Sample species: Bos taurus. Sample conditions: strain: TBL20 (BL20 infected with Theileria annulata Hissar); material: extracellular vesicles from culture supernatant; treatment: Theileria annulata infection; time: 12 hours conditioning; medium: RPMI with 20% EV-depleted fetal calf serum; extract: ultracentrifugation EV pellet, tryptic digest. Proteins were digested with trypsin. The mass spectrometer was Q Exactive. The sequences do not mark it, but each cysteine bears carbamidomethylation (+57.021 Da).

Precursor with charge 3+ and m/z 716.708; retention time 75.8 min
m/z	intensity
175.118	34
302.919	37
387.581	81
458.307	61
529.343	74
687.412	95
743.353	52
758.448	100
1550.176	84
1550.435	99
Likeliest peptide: LEGSEVQLLEYEASAAGLIR
Assignment confidence: highly likely
Lower-ranked matches: -
Theoretical neutral mass: 2147.1110 Da
Matched intensity: 58%
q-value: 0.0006
Interpreted peaks: 175.118 [y1+]; 458.307 [y4+]; 529.343 [y5+]; 687.412 [y7+]; 758.448 [y8+]; 743.353 [b7+]